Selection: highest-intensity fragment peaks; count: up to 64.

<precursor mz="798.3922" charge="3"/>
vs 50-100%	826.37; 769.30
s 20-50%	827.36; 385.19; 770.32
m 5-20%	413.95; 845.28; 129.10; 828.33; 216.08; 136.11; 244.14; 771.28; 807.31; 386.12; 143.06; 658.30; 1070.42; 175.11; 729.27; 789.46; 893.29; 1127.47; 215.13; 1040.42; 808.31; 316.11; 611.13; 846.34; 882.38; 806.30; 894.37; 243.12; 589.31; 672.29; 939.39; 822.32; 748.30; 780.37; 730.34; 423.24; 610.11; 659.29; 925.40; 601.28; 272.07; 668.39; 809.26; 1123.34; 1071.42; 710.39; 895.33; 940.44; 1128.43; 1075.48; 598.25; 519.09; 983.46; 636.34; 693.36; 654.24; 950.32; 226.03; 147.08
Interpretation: SKEAYNEASQSASTLPATD(+57.02)PIR - medium, 70%
Precursor neutral mass: 2392.155 Da
Peak annotations:
ion	m/z
imm. Y	136.11
y1	175.11
b2	216.08
y3	385.19
y3 iso1	386.12
y7²⁺	413.95
b11-H2O²⁺	589.31
b11²⁺	598.25
y5	658.30
b6	693.36
y6	729.27
y21³⁺	769.30
b7	822.32
y7	826.37
y7 iso1	827.36
b8	893.29
y8	939.39
y9	1040.42
y10	1127.47
y10 iso1	1128.43

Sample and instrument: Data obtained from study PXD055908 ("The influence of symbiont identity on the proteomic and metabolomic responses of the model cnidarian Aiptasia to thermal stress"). Material from Exaiptasia diaphana was analysed. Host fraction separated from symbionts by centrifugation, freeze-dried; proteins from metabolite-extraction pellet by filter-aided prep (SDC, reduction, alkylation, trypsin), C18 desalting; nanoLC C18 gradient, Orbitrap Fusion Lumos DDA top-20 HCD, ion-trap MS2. Sample details: material: host tissue fraction (symbionts removed). Digested with trypsin. Data were collected with HCD fragmentation on Orbitrap Fusion Lumos. Fragment tolerance: 0.5 m/z.